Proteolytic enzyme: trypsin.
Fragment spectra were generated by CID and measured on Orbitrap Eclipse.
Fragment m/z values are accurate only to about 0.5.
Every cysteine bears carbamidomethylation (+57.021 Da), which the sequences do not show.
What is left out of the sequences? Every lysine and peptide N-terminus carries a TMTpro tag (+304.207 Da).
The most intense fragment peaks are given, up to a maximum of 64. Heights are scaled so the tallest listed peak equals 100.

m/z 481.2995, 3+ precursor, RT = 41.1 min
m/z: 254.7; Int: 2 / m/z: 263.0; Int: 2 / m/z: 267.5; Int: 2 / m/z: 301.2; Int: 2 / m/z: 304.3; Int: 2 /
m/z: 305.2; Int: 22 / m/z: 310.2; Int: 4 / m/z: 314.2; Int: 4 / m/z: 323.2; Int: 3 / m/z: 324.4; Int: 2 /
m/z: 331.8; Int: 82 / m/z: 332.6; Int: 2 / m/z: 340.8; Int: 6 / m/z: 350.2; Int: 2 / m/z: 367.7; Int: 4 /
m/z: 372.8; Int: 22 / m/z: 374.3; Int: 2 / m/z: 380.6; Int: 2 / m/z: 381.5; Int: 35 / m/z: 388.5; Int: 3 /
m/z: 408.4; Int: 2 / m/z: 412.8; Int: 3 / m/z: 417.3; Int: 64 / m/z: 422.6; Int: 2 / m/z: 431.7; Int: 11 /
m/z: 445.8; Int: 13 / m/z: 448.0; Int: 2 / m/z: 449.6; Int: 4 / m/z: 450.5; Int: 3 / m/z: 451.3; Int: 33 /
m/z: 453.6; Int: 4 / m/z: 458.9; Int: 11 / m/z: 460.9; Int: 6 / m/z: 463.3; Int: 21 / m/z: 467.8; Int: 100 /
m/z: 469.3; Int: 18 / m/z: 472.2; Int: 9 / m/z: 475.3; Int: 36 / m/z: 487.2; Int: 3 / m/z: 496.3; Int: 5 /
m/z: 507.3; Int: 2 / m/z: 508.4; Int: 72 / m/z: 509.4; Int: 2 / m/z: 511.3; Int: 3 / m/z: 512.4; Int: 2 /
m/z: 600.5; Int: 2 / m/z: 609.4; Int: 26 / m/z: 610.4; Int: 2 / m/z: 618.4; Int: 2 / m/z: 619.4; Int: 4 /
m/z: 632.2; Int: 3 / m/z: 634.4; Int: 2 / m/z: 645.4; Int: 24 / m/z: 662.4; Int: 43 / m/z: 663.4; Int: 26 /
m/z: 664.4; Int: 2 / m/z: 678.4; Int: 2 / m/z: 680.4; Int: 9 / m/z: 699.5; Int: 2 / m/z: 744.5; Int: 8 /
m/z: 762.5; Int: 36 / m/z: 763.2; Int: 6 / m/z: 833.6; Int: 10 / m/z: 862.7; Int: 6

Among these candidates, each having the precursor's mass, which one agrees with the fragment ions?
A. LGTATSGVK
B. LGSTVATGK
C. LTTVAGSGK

B, sequence LGSTVATGK. Matched b and y ions: 4 for A, 12 for B and 4 for C.

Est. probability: 99%
Peak assignments:
mz,ion
305.2,y3^2
323.2,b4-H2O^2
340.8,y4^2
372.8,b5-H2O^2
381.5,b5^2 or y5-H2O^2
417.3,b6^2
431.7,y6-H2O^2
451.3,y1
458.9,b7-H2O^2
467.8,b7^2
475.3,b2
496.3,b8^2
508.4,y2
509.4,y2 isotope
609.4,y3
610.4,y3 isotope
645.4,b4-H2O
680.4,y4
744.5,b5-H2O
762.5,b5
833.6,b6